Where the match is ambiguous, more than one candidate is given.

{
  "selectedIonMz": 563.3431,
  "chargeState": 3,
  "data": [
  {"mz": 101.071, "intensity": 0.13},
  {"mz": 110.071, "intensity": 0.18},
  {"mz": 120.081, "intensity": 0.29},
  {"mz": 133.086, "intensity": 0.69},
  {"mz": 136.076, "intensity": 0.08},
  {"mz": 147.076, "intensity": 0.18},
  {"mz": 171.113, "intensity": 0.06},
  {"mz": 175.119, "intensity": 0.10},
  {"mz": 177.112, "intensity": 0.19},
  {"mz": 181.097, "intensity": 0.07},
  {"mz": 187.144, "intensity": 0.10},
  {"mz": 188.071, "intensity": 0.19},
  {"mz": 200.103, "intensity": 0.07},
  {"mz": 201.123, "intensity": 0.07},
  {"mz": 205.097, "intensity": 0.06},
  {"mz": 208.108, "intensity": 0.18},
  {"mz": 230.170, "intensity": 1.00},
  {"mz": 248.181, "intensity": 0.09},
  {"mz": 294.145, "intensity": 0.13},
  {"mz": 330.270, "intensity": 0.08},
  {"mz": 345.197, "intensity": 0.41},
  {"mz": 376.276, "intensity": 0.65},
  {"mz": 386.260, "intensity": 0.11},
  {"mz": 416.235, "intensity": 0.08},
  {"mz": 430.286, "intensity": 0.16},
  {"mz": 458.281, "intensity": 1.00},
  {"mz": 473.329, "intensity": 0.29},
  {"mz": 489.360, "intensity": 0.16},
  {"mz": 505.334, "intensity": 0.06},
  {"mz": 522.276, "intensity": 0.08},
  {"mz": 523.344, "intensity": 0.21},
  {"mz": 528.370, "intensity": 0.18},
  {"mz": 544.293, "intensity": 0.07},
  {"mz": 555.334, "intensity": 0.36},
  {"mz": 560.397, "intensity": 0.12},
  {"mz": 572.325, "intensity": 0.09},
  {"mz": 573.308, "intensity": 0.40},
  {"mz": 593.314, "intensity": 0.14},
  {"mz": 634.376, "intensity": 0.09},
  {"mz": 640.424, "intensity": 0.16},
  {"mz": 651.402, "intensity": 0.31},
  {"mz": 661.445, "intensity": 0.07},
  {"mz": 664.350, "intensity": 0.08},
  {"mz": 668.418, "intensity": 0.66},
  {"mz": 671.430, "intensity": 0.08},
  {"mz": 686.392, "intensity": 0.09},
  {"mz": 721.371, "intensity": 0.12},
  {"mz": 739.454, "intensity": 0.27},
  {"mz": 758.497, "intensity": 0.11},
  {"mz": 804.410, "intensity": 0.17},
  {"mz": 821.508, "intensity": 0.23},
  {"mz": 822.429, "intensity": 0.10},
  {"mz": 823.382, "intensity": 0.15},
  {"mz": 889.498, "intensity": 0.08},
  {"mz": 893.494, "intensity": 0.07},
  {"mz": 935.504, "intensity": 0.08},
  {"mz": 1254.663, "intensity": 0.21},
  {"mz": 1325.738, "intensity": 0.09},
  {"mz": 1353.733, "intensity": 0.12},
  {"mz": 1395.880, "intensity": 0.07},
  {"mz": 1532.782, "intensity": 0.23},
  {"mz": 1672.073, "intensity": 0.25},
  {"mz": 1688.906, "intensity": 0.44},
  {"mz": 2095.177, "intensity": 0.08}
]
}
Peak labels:
147.08 y1+ +Q
294.15 y2+ +F
651.40 y3+ +K[+229.1629]
821.51 y5+ +GI
345.20 b1+ +[+229.1629]-D
458.28 b2+ +L
555.33 b3+ +P
668.42 b4+ +L
739.45 b5+ +A
634.38 y3-NH3+
430.29 a2+
640.42 a4+
528.37 internal GIK[+229.1629]
101.07 immonium Q
120.08 immonium F
230.17 intact tag
Proposed sequence: [+229.1629]-DLPLAQGIK[+229.1629]FQ
Conf.: almost certain
Modifications: a TMT 6/10/11-plex tag on the N-terminus and a TMT 6/10/11-plex tag on K9 | Molecular formula: C73[13C]8H132N16[15N]2O20 | Precursor error: +0.0 ppm | Matched intensity: 43% | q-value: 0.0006 | Species: Homo sapiens | Observed mass: 1687.007 Da

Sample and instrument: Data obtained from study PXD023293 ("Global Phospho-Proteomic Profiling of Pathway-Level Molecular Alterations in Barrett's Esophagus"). The material is from Homo sapiens. Sample details: material: esophageal biopsy; multiplexed: Barrett's esophagus, paired adjacent normal and non-Barrett's control biopsies. Digestion enzyme: trypsin. Spectrometer: Q Exactive HF-X. Fragments with a clear isotope pattern were recalculated as singly charged ions.